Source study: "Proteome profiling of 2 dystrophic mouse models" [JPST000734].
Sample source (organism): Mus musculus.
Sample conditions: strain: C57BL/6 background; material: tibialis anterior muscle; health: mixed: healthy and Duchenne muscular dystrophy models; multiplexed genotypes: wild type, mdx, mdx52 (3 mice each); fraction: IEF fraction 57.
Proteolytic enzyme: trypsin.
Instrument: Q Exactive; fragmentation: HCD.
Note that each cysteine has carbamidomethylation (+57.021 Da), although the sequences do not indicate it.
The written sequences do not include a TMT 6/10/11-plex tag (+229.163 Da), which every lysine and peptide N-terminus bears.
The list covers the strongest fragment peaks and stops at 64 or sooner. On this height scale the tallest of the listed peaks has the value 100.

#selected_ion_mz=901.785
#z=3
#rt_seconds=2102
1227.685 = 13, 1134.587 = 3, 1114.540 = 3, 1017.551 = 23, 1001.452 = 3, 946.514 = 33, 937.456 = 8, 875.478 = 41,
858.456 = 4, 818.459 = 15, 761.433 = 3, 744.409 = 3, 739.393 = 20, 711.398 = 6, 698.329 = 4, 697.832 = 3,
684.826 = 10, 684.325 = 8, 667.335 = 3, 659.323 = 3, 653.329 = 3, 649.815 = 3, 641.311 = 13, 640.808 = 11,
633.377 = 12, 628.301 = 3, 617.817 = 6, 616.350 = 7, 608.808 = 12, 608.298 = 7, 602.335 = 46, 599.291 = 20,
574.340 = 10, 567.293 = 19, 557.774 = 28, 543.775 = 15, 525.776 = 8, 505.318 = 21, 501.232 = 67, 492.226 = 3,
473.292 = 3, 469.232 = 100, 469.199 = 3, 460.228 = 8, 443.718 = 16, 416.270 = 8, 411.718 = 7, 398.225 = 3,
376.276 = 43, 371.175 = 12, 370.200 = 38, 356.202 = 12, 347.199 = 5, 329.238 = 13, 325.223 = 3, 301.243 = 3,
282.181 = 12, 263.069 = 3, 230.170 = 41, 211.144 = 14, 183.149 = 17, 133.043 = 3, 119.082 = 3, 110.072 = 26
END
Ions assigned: 110.072 imm H; 133.043 imm C(cam); 183.149 int(PL-CO); 211.144 int(PL); 230.170 tag ion; 263.069 int(M(ox)D); 282.181 int(PLA); 301.243 a1; 329.238 b1; 370.200 b5 2+; 371.175 int(CPL); 376.276 y1; 416.270 b2; 443.718 b6 2+; 473.292 b3; 492.226 b7-H2O 2+; 501.232 b7 2+; 505.318 y2; 557.774 b8 2+; 574.340 a4; 599.291 b9-H2O 2+; 602.335 b4; 608.298 b9 2+; 616.350 y3-NH3; 633.377 y3; 649.815 b10-H2O 2+; 711.398 a5; 739.393 b5; 744.409 y4-NH3; 761.433 y4; 818.459 y5; 858.456 y6-NH3; 875.478 y6; 937.456 b7-CH4SO; 946.514 y7; 1001.452 b7; 1017.551 y8; 1114.540 b8; 1227.685 y10
Shortlist:
- VSGEHM(ox)DLTTCPLAAGGQQEK, 99%
Mods: oxidation on M6; Molecular formula: C107[13C]8H189N29[15N]2O39S2; Theoretical neutral mass: 2702.3409 Da; Explained intensity: 71%; Backbone bonds with an ion: 18 of 20; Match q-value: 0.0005; Protein's organism: Mus musculus